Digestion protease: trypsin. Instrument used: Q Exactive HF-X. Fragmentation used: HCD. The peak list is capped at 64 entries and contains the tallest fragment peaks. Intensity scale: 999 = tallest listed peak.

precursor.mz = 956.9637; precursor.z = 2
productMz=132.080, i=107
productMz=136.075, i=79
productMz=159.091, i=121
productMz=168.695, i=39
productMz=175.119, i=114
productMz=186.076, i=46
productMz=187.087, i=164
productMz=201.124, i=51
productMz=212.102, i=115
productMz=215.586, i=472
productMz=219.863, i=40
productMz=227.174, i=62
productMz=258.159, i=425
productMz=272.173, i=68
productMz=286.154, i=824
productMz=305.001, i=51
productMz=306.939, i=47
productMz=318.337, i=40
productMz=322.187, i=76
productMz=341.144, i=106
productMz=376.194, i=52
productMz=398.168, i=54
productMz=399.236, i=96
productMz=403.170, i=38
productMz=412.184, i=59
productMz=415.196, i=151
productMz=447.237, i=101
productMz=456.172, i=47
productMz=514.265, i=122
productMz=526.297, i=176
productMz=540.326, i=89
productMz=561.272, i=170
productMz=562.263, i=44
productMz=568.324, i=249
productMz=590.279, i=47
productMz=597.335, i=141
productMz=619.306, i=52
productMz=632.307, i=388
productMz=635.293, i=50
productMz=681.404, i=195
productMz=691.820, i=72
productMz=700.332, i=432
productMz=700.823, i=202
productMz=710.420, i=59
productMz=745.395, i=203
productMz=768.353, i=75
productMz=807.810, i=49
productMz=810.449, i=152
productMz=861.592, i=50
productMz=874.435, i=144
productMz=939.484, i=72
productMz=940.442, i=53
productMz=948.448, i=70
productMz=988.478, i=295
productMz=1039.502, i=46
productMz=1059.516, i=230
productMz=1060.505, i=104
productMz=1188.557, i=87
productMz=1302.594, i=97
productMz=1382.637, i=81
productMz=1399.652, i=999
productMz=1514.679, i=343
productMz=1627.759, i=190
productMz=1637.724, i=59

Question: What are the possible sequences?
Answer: VWLDPNEANEIANANSR
Chance of being right: 99%
Not ruled out: none in contention

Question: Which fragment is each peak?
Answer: {"159.09": "W immonium", "175.12": "y1", "212.10": "int PN", "258.16": "a2", "286.15": "b2", "341.14": "int PNE", "376.19": "y3", "399.24": "b3", "412.18": "int PNEA", "415.20": "int WLD", "456.17": "int DPNE", "514.27": "b4", "561.27": "y5", "632.31": "y6", "691.82": "y13-NH3++", "700.33": "y13++", "745.40": "y7", "874.44": "y8", "948.45": "prec-NH3++", "988.48": "y9", "1059.52": "y10", "1188.56": "y11", "1302.59": "y12", "1382.64": "y13-NH3", "1399.65": "y13", "1514.68": "y14", "1627.76": "y15"}

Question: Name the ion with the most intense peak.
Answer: m/z 1399.652 represents y13, namely the last 13 residues (PNEANEIANANSR), charge 1+.

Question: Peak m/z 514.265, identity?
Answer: Peak at m/z 514.265, assigned b4: the first 4 residues (VWLD), charge 1+.

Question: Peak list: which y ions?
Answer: y1, y3, y5, y6, y7, y8, y9, y10, y11, y12, y13, y14 and y15.